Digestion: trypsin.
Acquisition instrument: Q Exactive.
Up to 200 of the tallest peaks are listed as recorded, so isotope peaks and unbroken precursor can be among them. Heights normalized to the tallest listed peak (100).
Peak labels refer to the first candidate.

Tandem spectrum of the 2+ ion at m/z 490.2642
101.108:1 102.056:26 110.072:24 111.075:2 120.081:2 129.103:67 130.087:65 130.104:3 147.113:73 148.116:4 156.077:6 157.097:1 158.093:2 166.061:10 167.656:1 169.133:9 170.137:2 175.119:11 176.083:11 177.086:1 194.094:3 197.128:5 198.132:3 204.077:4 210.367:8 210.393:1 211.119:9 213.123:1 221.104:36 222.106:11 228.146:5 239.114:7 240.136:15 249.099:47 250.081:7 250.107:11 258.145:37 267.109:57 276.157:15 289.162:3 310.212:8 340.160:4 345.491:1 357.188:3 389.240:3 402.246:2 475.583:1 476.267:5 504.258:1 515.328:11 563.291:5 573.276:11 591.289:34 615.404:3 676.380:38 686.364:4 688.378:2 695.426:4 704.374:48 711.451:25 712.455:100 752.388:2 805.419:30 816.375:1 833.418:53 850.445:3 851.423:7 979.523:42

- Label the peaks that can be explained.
  147.113 (y1), 276.157 (y2), 389.240 (y3), 476.267 (y4), 752.388 (y6), 228.146 (b2), 357.188 (b3), 504.258 (b4), 591.289 (b5), 704.374 (b6), 833.418 (b7), 129.103 (y1-H2O), 130.087 (y1-NH3), 258.145 (y2-H2O), 211.119 (b2-NH3), 340.160 (b3-NH3), 573.276 (b5-H2O), 686.364 (b6-H2O), 563.291 (a5), 676.380 (a6), 805.419 (a7), 979.523 (precursor), 101.108 (K immonium), 102.056 (E immonium), 120.081 (F immonium), 130.104 (y1-H2O iso1), 148.116 (y1 iso1)

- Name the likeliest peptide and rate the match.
  1. AREFSLEK, 99%